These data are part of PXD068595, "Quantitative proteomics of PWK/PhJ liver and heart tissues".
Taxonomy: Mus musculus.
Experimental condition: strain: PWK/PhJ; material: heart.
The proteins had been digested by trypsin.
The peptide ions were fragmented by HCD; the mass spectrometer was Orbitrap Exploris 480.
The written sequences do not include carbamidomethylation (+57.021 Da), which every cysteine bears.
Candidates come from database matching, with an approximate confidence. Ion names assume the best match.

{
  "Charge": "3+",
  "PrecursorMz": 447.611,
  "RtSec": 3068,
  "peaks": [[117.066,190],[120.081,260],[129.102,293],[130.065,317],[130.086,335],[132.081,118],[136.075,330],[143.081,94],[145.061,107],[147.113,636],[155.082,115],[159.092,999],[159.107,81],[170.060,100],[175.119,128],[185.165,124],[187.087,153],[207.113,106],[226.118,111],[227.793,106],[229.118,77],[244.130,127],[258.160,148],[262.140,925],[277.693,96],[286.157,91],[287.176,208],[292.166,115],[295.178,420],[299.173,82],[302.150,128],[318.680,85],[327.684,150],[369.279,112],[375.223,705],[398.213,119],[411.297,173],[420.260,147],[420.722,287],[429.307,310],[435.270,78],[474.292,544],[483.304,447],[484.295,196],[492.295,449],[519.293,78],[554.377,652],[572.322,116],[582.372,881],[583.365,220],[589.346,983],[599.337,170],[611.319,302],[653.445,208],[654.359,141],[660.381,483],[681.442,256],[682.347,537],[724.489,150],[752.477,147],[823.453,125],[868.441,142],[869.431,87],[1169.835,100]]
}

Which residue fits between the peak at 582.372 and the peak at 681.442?
It works out to 99.070, which fits valine (V) (residue mass 99.068).

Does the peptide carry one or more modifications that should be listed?
None.

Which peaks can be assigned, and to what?
- y1, 175.119
- y3, 435.270
- y4, 492.295
- y5, 589.346
- y5^2, 295.178
- y6, 660.381
- b4, 483.304
- b5, 582.372
- b6, 681.442
- b7, 752.477
- y5-17, 572.322
- a5, 554.377
- a6, 653.445
- int(APG), 226.118
- int(PGF), 302.150
- Imm-F, 120.081

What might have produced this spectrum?
1. IRVNVVAPGFIR [0.99]

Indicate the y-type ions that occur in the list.
y1, y3, y4, y5 and y6.

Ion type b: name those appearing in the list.
b4, b5, b6 and b7.